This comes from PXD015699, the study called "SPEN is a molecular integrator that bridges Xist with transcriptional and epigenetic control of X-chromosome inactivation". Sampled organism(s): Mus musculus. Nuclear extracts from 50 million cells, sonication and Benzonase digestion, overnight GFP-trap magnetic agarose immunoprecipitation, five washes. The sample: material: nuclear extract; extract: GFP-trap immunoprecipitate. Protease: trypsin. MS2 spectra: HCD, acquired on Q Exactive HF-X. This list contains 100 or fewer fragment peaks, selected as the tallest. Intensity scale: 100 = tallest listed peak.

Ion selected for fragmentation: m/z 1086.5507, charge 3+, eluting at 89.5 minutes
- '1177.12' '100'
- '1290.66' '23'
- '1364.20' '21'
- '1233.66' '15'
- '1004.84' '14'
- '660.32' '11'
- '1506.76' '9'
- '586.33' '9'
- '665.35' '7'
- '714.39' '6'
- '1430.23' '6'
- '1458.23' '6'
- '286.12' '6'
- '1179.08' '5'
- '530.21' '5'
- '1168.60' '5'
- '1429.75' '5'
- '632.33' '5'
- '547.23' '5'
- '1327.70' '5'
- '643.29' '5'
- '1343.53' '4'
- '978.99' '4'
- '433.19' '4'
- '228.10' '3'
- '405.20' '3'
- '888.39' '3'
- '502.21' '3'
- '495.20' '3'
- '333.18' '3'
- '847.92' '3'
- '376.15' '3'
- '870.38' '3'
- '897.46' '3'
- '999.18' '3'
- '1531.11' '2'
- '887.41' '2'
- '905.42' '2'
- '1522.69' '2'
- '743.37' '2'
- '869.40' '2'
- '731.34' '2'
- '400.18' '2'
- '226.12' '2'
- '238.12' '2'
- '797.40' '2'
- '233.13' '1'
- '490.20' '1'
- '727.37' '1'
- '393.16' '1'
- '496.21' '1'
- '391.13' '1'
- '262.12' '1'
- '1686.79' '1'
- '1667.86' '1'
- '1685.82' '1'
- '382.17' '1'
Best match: GSTPGMFNLPVSLYVTSQSEVLVADRGNYR
Estimated confidence: 0.90
PTMs: none
Formula: C143H225N39O46S
Matched intensity: 74%
Cleavages seen: 13 of 29
Taxon: Mus musculus
Stretches of unproven order: G1-T3, P10-L13, Q18-D25, R26-R30
Marked peaks: 1177.12 -> y(21)++ | 1290.66 -> y(23)++ | 1364.20 -> y(24)++ | 1233.66 -> y(22)++ | 1004.84 -> y(27)+++ | 660.32 -> int PGMFNL | 1506.76 -> y(13) | 665.35 -> y(5) | 1458.23 -> y(26)++ | 286.12 -> int PGM | 1168.60 -> y(21)-NH3++ | 1429.75 -> y(25)++ | 547.23 -> int PGMFN | 978.99 -> y(17)++ | 433.19 -> int PGMF | 228.10 -> b(3)-H2O | 888.39 -> b(9)-NH3 | 333.18 -> y(5)++ | 847.92 -> y(15)++ | 897.46 -> y(16)++ | 887.41 -> b(9)-H2O | 905.42 -> b(9) | 400.18 -> b(5) | 797.40 -> y(14)++ | 393.16 -> int MFN | 262.12 -> int FN | 382.17 -> b(5)-H2O